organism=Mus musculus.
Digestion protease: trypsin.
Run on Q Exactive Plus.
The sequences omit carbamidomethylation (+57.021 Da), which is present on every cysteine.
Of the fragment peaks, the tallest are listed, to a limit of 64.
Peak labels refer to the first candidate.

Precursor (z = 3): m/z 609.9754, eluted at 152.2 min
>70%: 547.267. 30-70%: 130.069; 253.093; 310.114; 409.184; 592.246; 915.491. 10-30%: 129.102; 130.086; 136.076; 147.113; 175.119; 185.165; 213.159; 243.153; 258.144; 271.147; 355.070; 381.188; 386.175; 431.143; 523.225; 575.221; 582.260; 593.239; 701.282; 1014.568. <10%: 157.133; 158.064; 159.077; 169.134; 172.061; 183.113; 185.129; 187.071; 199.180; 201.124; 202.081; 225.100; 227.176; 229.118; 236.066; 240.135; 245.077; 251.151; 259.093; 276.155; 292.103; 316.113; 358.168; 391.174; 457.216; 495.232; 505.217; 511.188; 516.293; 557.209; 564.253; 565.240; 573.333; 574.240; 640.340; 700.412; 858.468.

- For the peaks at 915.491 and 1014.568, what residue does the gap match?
  A residue mass of 99.068, that of valine (V), matches the observed gap of 99.077.

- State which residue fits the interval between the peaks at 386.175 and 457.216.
  For a gap of 71.041, the match is alanine (A), with residue mass 71.037.

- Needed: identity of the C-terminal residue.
  It is lysine (K).

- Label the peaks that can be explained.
  - y1 +K, 147.113
- y2 +E, 276.155
- y7, 858.468
- y8 +G, 915.491
- y9 +V, 1014.568
- b1 +(+26.02)-M, 158.064
- b2 +L, 271.147
- b3 +D, 386.175
- b4 +A, 457.216
- b6 +ED, 701.282
- y1-H2O, 129.102
- y1-NH3, 130.086
- y2-H2O, 258.144
- a1, 130.069
- a2, 243.153
- internal DAE, 316.113
- internal DAED, 431.143

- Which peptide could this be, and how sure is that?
  (+26.02)-MLDAEDIVGTLRPDEK
Assignment confidence: 0.90
Alternative assignments: none found

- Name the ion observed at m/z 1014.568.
  The signal at m/z 1014.568 is annotated y9: the last 9 residues (VGTLRPDEK), charge 1+.

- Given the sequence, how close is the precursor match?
  Theoretical m/z 609.9767; mass error -2.2 ppm.